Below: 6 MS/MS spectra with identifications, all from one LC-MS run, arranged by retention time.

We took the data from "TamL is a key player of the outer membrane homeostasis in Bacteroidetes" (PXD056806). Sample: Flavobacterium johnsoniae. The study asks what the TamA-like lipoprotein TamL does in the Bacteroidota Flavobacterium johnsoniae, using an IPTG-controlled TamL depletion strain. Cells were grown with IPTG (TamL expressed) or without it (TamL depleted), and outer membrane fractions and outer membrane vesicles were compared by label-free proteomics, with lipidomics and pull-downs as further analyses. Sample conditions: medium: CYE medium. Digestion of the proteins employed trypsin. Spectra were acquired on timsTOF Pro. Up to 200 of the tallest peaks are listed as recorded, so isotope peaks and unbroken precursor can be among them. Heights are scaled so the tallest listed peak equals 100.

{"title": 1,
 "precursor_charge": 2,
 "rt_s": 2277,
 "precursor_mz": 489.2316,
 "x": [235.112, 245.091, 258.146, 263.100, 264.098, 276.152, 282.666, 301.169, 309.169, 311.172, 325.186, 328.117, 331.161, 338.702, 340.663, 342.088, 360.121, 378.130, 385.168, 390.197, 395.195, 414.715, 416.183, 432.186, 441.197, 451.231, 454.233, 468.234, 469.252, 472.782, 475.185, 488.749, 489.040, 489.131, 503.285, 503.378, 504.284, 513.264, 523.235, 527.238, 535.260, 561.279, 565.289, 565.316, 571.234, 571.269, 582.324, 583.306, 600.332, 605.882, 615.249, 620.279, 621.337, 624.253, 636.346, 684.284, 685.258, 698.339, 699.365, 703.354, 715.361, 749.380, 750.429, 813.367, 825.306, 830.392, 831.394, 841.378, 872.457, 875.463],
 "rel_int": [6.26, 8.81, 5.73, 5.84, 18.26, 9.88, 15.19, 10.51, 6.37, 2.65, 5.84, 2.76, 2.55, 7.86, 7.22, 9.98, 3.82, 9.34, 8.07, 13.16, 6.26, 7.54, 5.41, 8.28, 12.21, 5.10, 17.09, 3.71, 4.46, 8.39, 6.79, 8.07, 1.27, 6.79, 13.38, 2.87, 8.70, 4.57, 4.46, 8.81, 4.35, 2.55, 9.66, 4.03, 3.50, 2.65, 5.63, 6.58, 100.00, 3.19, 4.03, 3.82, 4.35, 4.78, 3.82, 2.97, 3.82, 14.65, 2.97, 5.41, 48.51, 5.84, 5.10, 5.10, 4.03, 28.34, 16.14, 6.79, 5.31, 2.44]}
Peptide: FDDPLNEK
Confidence in the match: firm
Modifications: none | Elemental formula: C43H64N10O16 | Neutral mass: 976.449 Da | Order not shown by the fragments: E7-K8
Labelled peaks: a2+ (235.11), b2-H2O+ (245.09), y2-H2O+ (258.15), b2+ (263.10), y2+ (276.15), int PLN (325.19), b3-H2O+ (360.12), b3+ (378.13), y3+ (390.20), int DDPL (441.20), b4+ (475.19), y4+ (503.29), y4+ M+1 (504.28), y5-H2O+ (582.32), y5-NH3+ (583.31), y5+ (600.33), b6-H2O+ (684.28), y6-NH3+ (698.34), y6+ (715.36), y7-NH3+ (813.37), y7+ (830.39), y7+ M+1 (831.39)

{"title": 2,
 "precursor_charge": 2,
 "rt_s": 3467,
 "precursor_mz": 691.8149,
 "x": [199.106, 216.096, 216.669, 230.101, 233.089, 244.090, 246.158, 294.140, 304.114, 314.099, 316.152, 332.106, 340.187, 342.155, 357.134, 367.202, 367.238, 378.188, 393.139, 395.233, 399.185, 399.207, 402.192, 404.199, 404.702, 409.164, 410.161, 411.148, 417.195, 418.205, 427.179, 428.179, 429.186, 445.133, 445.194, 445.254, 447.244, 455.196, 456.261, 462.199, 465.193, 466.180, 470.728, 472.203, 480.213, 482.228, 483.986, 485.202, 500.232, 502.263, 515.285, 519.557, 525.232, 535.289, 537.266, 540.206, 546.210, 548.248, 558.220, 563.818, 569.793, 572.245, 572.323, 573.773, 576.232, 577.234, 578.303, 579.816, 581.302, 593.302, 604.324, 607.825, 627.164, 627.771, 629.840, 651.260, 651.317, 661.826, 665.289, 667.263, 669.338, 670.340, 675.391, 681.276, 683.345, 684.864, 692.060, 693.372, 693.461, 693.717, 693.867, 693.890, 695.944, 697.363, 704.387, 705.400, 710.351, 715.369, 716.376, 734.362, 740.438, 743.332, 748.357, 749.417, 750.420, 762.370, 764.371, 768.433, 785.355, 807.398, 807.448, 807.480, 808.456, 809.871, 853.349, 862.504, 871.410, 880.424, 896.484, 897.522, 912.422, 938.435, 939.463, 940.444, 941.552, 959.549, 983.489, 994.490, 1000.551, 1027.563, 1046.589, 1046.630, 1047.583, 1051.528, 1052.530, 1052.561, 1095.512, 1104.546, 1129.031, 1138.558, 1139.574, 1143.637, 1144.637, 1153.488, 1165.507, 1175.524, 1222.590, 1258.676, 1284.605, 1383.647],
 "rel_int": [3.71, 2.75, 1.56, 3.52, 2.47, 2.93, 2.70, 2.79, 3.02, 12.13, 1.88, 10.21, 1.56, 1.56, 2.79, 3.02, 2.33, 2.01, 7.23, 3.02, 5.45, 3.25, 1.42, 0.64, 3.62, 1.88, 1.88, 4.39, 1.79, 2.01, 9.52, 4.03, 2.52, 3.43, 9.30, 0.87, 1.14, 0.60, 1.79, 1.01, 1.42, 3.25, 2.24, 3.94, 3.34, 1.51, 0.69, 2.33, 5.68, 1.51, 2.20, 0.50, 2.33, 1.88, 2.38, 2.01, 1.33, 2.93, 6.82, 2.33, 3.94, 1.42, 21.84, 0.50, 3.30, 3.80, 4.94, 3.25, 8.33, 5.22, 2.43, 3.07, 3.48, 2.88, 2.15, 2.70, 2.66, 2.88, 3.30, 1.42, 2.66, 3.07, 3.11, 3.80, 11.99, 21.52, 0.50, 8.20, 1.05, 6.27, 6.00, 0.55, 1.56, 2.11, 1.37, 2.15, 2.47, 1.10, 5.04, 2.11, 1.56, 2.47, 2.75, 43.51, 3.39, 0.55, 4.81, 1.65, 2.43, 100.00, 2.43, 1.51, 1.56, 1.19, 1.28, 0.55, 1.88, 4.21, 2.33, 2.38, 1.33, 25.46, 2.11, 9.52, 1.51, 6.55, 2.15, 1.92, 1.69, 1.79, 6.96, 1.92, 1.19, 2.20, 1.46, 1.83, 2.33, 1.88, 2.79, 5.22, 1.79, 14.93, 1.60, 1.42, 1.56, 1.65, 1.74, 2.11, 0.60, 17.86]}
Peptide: DESIMPETTFGR
Confidence in the match: firm
Modifications: none | Elemental formula: C58H91N15O22S | Neutral mass: 1381.615 Da | Order not shown by the fragments: D1-E2, T8-R12
Labelled peaks: a3+ (304.11), b3-H2O+ (314.10), b3+ (332.11), y7++ (404.20), a4+ (417.20), b4-H2O+ (427.18), b4-H2O+ M+1 (428.18), b4-H2O+ M+2 (429.19), b4+ (445.19), b5-H2O+ (558.22), b5+ (576.23), y5+ (581.30), y6+ (710.35), y7+ (807.40), y8+ (938.44), y9+ (1051.53), y9+ M+1 (1052.53), y10+ (1138.56)

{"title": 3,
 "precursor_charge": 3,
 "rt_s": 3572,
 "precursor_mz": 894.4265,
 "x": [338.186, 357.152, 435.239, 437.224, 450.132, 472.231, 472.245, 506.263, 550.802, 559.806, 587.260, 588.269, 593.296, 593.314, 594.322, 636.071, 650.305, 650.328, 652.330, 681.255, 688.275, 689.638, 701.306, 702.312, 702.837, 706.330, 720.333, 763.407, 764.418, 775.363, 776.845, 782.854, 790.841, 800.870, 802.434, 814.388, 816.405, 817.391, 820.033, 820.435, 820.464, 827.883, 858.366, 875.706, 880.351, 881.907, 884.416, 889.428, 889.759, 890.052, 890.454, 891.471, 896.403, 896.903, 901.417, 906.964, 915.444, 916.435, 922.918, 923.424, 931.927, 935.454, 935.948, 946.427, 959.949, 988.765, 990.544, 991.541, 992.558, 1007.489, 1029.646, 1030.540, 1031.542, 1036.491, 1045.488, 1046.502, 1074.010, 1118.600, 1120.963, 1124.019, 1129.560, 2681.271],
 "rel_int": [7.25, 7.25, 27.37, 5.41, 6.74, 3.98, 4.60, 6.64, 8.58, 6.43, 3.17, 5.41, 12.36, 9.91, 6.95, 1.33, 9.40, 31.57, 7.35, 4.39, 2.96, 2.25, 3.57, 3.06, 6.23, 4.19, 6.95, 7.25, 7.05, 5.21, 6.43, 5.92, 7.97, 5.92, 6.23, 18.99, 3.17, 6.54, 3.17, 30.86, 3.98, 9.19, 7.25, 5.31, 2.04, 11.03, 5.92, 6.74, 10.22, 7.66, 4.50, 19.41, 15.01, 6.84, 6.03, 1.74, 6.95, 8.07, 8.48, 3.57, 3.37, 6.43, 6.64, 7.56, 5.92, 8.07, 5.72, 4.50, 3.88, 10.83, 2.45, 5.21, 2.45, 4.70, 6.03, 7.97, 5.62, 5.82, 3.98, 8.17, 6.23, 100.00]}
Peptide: KVDEDGGITLTNC[+57.0215]C[+57.0215]QVAGLGGTPYR
Confidence in the match: firm
Modifications: carbamidomethylation on C13 and carbamidomethylation on C14 | Elemental formula: C111H181N33O40S2 | Neutral mass: 2680.258 Da | Order not shown by the fragments: K1-E4, L10-T11, N12-C14, G21-T22, Y24-R25
Labelled peaks: y2+ (338.19), y3+ (435.24), y9-H2O++ (437.22), b4+ (472.25), b10-NH3++ (506.26), y11-H2O++ (550.80), y11++ (559.81), b5+ (587.26), y5+ (593.30), y6+ (650.33), b7+ (701.31), b7+ M+1 (702.31), y7+ (763.41), y14++ (776.85), y8-H2O+ (802.43), b8+ (814.39), y8+ (820.44), y9+ (891.47), b9+ (915.44), b17-NH3++ (922.92), b17-NH3++ M+1 (923.42), b18++ (959.95), y10+ (990.54), y10+ M+1 (991.54), b19-H2O++ (1007.49), b20-NH3++ (1036.49), y11+ (1118.60), b22++ (1124.02), b11+ (1129.56), parent+ (2681.27)

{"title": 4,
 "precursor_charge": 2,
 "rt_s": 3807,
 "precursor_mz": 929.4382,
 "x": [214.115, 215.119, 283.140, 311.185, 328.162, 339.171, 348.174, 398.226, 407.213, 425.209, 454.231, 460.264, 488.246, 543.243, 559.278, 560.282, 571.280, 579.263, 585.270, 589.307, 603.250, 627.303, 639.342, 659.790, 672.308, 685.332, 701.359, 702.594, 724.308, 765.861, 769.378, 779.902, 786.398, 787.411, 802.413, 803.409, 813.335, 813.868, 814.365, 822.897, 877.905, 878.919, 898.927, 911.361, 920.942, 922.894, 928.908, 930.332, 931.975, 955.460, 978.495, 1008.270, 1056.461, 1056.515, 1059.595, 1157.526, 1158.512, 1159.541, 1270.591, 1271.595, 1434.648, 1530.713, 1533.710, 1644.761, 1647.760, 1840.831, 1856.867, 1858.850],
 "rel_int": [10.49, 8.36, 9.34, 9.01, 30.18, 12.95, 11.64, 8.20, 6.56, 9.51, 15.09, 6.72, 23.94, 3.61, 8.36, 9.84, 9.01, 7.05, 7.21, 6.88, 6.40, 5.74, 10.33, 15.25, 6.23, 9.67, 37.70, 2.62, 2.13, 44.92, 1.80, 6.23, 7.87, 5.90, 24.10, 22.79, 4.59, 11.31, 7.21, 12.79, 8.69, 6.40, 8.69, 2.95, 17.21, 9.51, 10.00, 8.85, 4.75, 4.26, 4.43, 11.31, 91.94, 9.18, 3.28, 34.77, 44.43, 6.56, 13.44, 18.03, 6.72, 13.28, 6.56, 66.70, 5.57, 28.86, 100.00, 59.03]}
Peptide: NVNPYLTPFNEDGSYK
Confidence in the match: good
Modifications: none | Elemental formula: C84H120N20O28 | Neutral mass: 1856.862 Da | Order not shown by the fragments: N1-V2, P8-D12, G13-K16
Labelled peaks: b2+ (214.12), b3+ (328.16), b4+ (425.21), y4+ (454.23), y10++ (579.26), b6+ (701.36), y13++ (765.86), b7+ (802.41), y14-H2O++ (813.87), y14-H2O++ M+1 (814.37), y14++ (822.90), parent-NH3++ (920.94), y9+ (1056.46), y10+ (1157.53), y11+ (1270.59), b11-H2O+ (1271.60), y13+ (1530.71), y14+ (1644.76)

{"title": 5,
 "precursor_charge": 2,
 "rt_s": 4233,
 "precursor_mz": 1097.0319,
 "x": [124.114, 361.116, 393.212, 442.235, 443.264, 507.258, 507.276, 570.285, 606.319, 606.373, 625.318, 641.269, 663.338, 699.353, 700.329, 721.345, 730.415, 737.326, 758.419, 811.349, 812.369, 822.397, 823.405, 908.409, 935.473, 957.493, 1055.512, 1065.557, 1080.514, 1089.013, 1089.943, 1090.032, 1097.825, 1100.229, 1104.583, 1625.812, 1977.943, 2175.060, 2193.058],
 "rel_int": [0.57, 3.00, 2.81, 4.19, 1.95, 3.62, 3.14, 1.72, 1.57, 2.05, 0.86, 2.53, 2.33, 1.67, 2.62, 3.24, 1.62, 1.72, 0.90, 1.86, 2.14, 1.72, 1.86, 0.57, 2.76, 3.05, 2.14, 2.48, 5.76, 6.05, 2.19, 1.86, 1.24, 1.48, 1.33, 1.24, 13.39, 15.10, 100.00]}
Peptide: QSPTGVQMNSIDLTDVNVM[+15.9949]K
Confidence in the match: good
Modifications: oxidation on M19 | Elemental formula: C90H153N25O34S2 | Neutral mass: 2192.049 Da | Order not shown by the fragments: Q1-S2, P3-V6, Q7-D12, V18-K20
Labelled peaks: y3+ (393.21), y4+ (507.26), b6+ (570.29), y5+ (606.32), y6+ (721.35), b8-NH3+ (812.37), y7+ (822.40), y8+ (935.47), y18+ (1977.94)

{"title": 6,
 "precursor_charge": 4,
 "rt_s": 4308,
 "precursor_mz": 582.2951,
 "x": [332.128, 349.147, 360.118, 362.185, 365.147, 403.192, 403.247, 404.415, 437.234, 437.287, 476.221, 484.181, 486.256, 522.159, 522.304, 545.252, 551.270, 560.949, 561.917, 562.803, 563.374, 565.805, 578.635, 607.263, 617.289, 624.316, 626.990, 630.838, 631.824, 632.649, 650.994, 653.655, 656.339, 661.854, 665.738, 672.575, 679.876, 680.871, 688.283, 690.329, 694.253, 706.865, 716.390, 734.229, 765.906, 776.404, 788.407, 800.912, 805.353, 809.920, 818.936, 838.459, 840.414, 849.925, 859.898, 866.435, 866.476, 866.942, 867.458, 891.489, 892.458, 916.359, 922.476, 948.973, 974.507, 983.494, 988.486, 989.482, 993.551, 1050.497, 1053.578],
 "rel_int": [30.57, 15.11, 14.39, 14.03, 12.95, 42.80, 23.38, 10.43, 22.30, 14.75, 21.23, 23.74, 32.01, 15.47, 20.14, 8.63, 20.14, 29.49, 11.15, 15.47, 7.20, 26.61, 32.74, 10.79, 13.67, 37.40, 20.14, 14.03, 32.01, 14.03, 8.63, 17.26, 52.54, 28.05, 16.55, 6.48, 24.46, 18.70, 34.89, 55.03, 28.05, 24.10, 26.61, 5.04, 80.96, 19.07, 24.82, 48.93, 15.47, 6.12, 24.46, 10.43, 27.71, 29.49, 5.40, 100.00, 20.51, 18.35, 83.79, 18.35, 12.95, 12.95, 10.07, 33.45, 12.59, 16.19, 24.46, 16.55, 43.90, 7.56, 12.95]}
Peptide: FVNAYNSTAVEHRVESLFSR
Confidence in the match: good
Modifications: none | Elemental formula: C103H156N30O32 | Neutral mass: 2325.151 Da | Order not shown by the fragments: F1-N3, A4-Y5, N6-S7, T8-E11, R13-S16, L17-R20
Labelled peaks: int YNS (365.15), y4+ (522.30), y9++ (565.81), y12-NH3++ (706.87), y13++ (765.91), y14-NH3++ (800.91), y15++ (866.44), y15++ M+1 (866.94), y17++ (983.49), y8+ (993.55), b10-NH3+ (1050.50)